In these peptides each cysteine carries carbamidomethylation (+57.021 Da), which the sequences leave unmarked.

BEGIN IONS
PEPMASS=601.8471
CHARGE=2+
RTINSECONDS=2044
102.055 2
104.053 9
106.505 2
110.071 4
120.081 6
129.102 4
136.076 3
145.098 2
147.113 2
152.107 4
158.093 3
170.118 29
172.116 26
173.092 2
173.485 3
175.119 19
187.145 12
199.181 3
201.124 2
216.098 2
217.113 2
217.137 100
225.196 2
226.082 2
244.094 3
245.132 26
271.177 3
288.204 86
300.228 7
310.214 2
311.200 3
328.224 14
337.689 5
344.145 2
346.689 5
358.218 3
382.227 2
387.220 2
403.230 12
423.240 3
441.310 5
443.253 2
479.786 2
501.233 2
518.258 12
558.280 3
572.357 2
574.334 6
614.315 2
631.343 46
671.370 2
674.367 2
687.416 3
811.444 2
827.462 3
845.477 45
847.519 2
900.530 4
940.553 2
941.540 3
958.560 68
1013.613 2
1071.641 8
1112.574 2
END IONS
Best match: MILK(hib)IDDIR (90%)
Mass error: +4.7 ppm | Intensity explained: 75% | Order not fixed by the main ion series: none
What each peak is: immonium M 104.053, y1-NH3 158.093, y1 175.119, a2 217.137, b2 245.132, y2-NH3 271.177, y2 288.204, internal LK(hib)-CO 300.228, internal LK(hib) 328.224, internal IDD 344.145, b3 358.218, y3 403.230, y6^2 423.240, internal ILK(hib) 441.310, internal K(hib)ID 443.253, y7^2 479.786, y4-NH3 501.233, y4 518.258, internal K(hib)IDD 558.280, y5-NH3 614.315, y5 631.343, y6-H2O 827.462, y6 845.477, y7-H2O 940.553, y7-NH3 941.540, y7 958.560, y8 1071.641

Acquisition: Taxonomy: Mus musculus. The proteins underwent trypsin digestion. Instrument used: Q Exactive Plus. Fragmentation used: HCD.